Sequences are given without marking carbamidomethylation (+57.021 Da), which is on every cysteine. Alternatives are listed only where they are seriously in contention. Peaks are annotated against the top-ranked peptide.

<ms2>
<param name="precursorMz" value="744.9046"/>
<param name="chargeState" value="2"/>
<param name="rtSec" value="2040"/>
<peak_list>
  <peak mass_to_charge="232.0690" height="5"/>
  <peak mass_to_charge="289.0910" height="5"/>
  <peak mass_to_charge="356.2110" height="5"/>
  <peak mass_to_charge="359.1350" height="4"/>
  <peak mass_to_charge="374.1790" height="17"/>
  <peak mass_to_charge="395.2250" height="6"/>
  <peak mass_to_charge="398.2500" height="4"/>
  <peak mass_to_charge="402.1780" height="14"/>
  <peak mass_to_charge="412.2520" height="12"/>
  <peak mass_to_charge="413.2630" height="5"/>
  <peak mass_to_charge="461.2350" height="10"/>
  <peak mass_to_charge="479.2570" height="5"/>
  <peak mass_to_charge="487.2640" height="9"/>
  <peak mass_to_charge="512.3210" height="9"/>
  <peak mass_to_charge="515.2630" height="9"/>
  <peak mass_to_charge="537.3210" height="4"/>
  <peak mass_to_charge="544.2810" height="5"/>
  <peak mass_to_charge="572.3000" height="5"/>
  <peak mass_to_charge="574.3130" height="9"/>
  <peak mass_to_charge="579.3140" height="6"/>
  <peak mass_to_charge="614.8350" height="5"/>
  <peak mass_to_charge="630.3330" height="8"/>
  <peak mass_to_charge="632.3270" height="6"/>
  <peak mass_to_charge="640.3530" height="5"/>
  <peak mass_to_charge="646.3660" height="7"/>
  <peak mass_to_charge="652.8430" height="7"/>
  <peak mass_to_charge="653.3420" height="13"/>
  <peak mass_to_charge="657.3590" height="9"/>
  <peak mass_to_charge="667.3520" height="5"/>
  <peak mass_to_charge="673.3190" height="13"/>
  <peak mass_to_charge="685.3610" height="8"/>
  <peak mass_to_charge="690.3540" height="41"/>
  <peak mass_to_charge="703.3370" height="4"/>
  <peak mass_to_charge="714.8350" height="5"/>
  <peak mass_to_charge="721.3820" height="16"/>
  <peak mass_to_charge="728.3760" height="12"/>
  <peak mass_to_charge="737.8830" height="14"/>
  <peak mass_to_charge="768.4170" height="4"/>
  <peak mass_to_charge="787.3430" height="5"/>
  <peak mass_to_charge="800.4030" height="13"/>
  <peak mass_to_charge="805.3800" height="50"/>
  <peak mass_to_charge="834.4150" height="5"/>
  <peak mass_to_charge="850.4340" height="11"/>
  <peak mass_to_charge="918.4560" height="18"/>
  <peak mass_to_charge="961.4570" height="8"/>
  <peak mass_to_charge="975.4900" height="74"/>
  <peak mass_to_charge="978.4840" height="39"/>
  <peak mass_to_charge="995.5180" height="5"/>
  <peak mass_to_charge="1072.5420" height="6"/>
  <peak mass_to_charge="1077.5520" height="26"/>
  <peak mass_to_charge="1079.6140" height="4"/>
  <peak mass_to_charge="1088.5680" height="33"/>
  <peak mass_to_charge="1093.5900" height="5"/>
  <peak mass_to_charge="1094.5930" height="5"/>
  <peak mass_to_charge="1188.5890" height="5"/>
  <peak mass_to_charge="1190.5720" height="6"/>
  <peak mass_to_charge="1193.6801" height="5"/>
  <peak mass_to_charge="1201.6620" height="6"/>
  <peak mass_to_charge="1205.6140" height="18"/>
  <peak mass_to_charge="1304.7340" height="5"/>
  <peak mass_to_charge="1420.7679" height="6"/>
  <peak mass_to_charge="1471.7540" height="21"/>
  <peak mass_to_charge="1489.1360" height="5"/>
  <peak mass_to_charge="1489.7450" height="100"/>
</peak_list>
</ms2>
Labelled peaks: 461.2350 y4, 574.3130 y5, 721.3820 y6, 850.4340 y7, 978.4840 y8, 1077.5520 y9, 1205.6140 y10, 652.8430 y11^2+, 412.2520 b4, 768.4170 b7, 961.4570 y8-NH3, 1188.5890 y10-NH3, 395.2250 b4-NH3
Peptide call: ALVQVQEFLEANK
Reliability: 99%
Next best: -
Modified residues: none
Elemental formula: C67H109N17O21
Monoisotopic mass: 1487.7984 Da
Precursor mass error: -2.5 ppm
Explained intensity: 21%
Bonds covered: 8 of 12
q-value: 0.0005
Organism: Periconia digitata
Apparently also in the isolation window: ACGLLGIDPNNFAK (2+, m/z 745.37): 402.1780 b4, 479.2570 y4, 515.2630 b5, 690.3540 y6, 805.3800 y7, 975.4900 y9, 1088.5680 y10

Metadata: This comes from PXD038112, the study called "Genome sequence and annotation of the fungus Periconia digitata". The specimen is from Periconia digitata. Protease for the digest: trypsin. Data acquired on timsTOF Pro.